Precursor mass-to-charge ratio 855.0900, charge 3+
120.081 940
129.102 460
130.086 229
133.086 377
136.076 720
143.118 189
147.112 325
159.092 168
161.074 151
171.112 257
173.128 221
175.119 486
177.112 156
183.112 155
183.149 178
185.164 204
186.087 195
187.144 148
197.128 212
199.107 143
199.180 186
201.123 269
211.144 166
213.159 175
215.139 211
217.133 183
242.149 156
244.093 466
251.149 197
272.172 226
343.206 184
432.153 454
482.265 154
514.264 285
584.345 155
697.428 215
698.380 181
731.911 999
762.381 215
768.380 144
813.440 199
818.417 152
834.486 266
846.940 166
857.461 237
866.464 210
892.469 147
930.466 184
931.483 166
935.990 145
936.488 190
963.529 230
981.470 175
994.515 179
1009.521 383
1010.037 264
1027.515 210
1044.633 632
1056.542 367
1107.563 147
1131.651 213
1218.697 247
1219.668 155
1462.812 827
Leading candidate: GMQDIFSASYPFSSPLHLQLAPR as its M+1 isotope
Certainty: more likely than not
Also possible: GMQ[Deamidated]DIFSASYPFSSPLHLQLAPR - less likely
From protein: GRB2-associated and regulator of MAPK protein 1 (GAREM1, Q9H706); Residues: 772-794
Matched peaks, taking the likeliest candidate:
120.081 940 imm. F
129.102 460 ?
130.086 229 ?
133.086 377 ?
136.076 720 imm. Y
143.118 189 ?
147.112 325 ?
159.092 168 ?
161.074 151 a2
171.112 257 ?
173.128 221 ?
175.119 486 y1
177.112 156 ?
183.112 155 ?
183.149 178 internal-PL-CO
185.164 204 ?
186.087 195 ?
187.144 148 ?
197.128 212 ?
199.107 143 ?
199.180 186 ?
201.123 269 ?
211.144 166 internal-PL
213.159 175 ?
215.139 211 ?
217.133 183 ?
242.149 156 internal-LQ
244.093 466 internal-QD
251.149 197 internal-LH
272.172 226 y2
343.206 184 y3
432.153 454 b4
482.265 154 ?
514.264 285 ?
584.345 155 y5
697.428 215 y6
698.380 181 ?
731.911 999 y13++
762.381 215 ?
768.380 144 ?
813.440 199 y14++
818.417 152 ?
834.486 266 y7
846.940 166 ?
857.461 237 ?
866.464 210 ?
892.469 147 y16++
930.466 184 ?
931.483 166 ?
935.990 145 y17++
936.488 190 y17++ isotope
963.529 230 ?
981.470 175 b18-NH3++
994.515 179 ?
1009.521 383 y18++
1010.037 264 ?
1027.515 210 ?
1044.633 632 y9
1056.542 367 ?
1107.563 147 ?
1131.651 213 y10
1218.697 247 y11
1219.668 155 ?
1462.812 827 y13

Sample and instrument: Species sampled: Homo sapiens. Sample conditions: run type: fraction series; strain: HEK293; material: cells; dose: 250 µg peptide; fraction: 06. Protein digestion was performed with trypsin. MS/MS fragmentation: HCD.